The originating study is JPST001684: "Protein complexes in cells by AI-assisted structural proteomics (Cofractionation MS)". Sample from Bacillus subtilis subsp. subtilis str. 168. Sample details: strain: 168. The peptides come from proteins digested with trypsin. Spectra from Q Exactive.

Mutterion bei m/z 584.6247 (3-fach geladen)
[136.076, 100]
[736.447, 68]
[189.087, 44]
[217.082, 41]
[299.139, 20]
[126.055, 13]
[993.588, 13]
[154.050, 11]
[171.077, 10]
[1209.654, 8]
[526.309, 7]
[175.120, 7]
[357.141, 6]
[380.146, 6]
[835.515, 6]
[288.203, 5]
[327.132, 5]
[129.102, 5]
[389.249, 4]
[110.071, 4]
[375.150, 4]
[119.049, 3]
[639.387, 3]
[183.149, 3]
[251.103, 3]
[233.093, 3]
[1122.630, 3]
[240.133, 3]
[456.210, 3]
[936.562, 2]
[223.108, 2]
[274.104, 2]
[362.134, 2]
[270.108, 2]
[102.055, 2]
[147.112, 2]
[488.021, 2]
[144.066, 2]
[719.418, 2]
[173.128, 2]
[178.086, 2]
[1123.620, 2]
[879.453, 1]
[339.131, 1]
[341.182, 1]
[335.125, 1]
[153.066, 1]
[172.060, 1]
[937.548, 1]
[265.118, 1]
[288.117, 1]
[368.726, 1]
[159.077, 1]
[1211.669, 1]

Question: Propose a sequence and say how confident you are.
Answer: SEYYSEGTVPLHTLR - firm

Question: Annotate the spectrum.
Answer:
immonium Y	136.076
y6	736.447
a2	189.087
b2	217.082
YY-CO internal	299.139
y9	993.588
y11	1209.654
y4	526.309
y1	175.120
b3	380.146
y7	835.515
y2	288.203
YY internal	327.132
y3	389.249
immonium H	110.071
SEGT internal	375.150
y5	639.387
YS internal	251.103
YS-H2O internal	233.093
y10	1122.630
y8	936.562
YS-CO internal	223.108
SEG internal	274.104
b3-H2O	362.134
EGT-H2O internal	270.108
immonium E	102.055
y6-NH3	719.418
EGT internal	288.117
y6^2+	368.726
GT internal	159.077

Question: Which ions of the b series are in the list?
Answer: b2 and b3.

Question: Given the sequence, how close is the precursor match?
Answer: Using the theoretical m/z of 584.6248, one obtains an error of -0.2 ppm.

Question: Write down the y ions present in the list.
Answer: y1, y2, y3, y4, y5, y6, y7, y8, y9, y10 and y11.

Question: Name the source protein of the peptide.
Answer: Small ribosomal subunit protein uS3 (rpsC, P21465), residues 164 to 178.